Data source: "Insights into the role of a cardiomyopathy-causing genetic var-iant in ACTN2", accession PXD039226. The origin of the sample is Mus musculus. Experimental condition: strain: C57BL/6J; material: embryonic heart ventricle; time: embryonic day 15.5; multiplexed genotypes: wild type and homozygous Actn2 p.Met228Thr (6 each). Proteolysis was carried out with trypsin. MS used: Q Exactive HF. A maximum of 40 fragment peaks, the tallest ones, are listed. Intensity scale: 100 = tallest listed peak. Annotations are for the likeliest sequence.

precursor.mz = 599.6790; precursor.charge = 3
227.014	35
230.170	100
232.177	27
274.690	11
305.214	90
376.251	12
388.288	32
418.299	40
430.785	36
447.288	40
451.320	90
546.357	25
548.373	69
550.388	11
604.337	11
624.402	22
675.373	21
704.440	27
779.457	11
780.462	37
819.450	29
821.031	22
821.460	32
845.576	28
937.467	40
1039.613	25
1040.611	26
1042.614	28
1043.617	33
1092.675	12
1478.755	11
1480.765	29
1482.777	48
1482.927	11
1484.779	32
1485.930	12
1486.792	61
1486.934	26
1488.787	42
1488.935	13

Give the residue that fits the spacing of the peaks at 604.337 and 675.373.
For a gap of 71.036, the match is alanine (A), with residue mass 71.037.

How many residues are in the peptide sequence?
11 residues.

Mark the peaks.
mz,ion
274.690,y2++
305.214,intact tag
430.785,y5++
451.320,y1
548.373,y2
604.337,b3
675.373,b4
937.467,b6

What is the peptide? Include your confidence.
(+304.21)-GNQAFDVGRPK(+304.21) [0.99]

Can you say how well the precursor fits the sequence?
The expected m/z is 599.6803, making the error -2.1 ppm.

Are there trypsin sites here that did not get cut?
No missed cleavages.